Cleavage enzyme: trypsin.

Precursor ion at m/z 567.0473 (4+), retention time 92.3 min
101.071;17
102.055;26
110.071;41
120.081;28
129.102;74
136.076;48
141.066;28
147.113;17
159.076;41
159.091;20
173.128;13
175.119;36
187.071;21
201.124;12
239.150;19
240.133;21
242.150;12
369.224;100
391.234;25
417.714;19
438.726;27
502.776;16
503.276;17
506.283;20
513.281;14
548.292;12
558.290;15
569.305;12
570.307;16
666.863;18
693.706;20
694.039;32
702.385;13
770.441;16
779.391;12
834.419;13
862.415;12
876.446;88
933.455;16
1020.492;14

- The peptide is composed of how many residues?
  Its length is 19 residues.

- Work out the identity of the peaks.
  175.119 y1, 369.224 y3, 506.283 y4, 779.391 y6, 876.446 y7, 438.726 y7++, 502.776 y8++, 666.863 y11++, 702.385 y12++, 693.706 y17+++, 187.071 b2, 513.281 b5, 862.415 b7, 933.455 b8, 1020.492 b9, 558.290 b10-H2O++, 159.076 a2, 834.419 a7, 173.128 internal SL-CO, 201.124 internal SL, 242.150 internal LQ, 101.071 immonium Q, 102.055 immonium E, 110.071 immonium H, 136.076 immonium Y, 159.091 immonium W, 503.276 y8++ M+1, 694.039 y17+++ M+1

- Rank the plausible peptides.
  GEGLRWYASLQKPSWHPPR - 0.99

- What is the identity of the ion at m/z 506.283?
  At m/z 506.283 the ion is y4, which denotes the last 4 residues (HPPR), charge 1+.

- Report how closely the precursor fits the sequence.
  We calculate m/z 567.0474, so the error is -0.1 ppm.

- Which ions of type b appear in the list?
  b2, b5, b7, b8 and b9.